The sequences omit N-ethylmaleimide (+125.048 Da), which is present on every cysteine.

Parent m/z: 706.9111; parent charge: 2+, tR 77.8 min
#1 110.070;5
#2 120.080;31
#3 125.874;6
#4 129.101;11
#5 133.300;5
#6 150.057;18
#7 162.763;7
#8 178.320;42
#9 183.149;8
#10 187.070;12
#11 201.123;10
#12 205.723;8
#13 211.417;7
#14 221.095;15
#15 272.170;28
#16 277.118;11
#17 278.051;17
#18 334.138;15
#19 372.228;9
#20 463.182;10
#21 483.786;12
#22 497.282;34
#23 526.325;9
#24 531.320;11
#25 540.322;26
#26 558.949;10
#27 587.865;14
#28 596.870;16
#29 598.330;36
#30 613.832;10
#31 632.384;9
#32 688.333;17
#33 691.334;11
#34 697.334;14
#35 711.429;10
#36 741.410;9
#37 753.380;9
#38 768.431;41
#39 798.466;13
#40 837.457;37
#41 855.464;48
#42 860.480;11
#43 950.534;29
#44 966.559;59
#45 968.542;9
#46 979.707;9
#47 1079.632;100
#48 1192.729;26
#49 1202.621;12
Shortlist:
1) KPLISATSPALLAM | fairly confident, 90%
Modifications: none
Elemental formula: C64H113N15O18S
Mass error: -2.3 ppm
Share of listed intensity explained: 36%
Cleavages seen: 6 of 13
Precursor neutral mass: 1411.808 Da
Order not shown by the fragments: K1-T7, P9-A10
Matched peaks:
m/z 150.06: y1
m/z 221.10: y2
m/z 483.79: b10 2+
m/z 531.32: b11-H2O 2+
m/z 540.32: b11 2+
m/z 587.87: b12-H2O 2+
m/z 596.87: b12 2+
m/z 632.38: b13 2+
m/z 711.43: b7
m/z 798.47: b8
m/z 966.56: b10
m/z 1079.63: b11
m/z 1192.73: b12

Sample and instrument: The study's record names Yarrowia lipolytica and Rhodotorula toruloides. Sample details: strain: IFO0880; material: cells; method: label-free data-dependent acquisition, Orbitrap Fusion Lumos. Protein cleavage by trypsin. Fragmented by HCD.